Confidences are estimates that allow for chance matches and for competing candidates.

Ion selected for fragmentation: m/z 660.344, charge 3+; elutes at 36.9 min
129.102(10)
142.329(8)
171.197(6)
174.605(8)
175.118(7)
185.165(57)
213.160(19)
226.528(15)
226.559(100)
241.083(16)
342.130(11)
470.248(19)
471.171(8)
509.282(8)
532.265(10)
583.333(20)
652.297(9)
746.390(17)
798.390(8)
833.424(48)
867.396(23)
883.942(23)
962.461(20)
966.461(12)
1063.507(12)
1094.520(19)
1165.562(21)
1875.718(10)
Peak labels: y1 at 175.118; y5 at 652.297; y7 at 867.396; y8 at 966.461; y9 at 1094.520; y10 at 1165.562; y16^2 at 883.942; b2 at 213.160; a2 at 185.165
Rank 1: LVSSIADKAQVNTQEYGR (very likely)
Calculated monoisotopic mass: 1978.0120 Da; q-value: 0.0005; Measured neutral mass: 1978.010 Da

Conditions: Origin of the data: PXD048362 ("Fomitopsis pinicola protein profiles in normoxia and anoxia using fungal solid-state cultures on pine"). The sample under study is from Fomitopsis pinicola. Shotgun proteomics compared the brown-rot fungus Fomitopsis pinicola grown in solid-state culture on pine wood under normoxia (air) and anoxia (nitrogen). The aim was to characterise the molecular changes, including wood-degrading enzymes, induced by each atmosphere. The proteins were cleaved with trypsin. For these measurements the instrument was Orbitrap Exploris 480.